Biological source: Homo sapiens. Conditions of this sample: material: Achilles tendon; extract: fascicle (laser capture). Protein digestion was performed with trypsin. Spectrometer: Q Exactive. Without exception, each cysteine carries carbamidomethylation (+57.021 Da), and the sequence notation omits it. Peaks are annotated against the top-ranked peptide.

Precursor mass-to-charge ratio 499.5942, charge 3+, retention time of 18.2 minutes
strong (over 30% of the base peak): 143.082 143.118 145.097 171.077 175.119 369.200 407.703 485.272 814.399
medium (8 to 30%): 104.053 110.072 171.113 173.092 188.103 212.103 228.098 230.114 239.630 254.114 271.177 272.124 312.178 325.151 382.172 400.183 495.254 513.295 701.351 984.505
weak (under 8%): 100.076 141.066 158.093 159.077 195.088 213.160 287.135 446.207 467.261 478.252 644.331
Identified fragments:
immonium M 104.053
immonium H 110.072
int(GT-H2O) 141.066
int(P(ox)G-CO) 143.082
a2 143.118
int(TA-CO) 145.097
y1-NH3 158.093
int(GT) 159.077
int(P(ox)G) 171.077
b2 171.113
int(TA) 173.092
y1 175.119
int(GH) 195.088
int(GTA-H2O) 212.103
int(GTA) 230.114
int(P(ox)GT-H2O) 254.114
int(P(ox)GT) 272.124
int(GTAG) 287.135
y2 312.178
y3 369.200
int(P(ox)GTAG) 400.183
y7²⁺ 407.703
int(P(ox)GM(ox)K) 446.207
b6-H2O 495.254
y5 644.331
y6 701.351
y7 814.399
y9 984.505
Best match: GLP(ox)GTAGLP(ox)GM(ox)KGHR
P(correct): 70%